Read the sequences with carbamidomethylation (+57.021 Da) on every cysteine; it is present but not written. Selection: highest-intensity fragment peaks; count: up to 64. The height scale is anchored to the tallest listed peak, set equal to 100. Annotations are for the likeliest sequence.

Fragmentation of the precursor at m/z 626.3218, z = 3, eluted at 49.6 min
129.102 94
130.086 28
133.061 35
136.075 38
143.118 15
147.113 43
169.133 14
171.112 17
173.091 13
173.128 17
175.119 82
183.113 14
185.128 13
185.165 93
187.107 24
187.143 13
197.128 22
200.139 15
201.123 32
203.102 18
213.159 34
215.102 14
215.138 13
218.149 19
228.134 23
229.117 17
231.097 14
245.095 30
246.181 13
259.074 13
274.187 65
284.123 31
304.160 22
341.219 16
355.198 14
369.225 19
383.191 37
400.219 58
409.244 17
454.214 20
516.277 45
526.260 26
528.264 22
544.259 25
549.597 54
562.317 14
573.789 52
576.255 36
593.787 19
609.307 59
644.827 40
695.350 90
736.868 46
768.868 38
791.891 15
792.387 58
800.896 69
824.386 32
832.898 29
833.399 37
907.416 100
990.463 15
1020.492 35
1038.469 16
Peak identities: y1 175.119; y2 274.187; y8++ 516.277; y9++ 573.789; y10++ 609.307; y11++ 644.827; y12++ 695.350; y13++ 768.868; y14++ 832.898; b2 213.159; b3 341.219; y13-CH4SO++ 736.868; y14-CH4SO++ 800.896; y14-NH3++ 824.386; a2 185.165; y14++ iso1 833.399
Hits:
1. LVQM(ox)TAADRTEIEEVR (0.99)
Elemental formula: C77H133N23O29S
Precursor error: +4.0 ppm
Share of listed intensity explained: 39%
Neutral mass: 1875.944 Da
Order not fixed by the main ion series: L1-V2, R9-E14

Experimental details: Digest: trypsin. Mass spectrometer Q Exactive Plus, fragmentation HCD.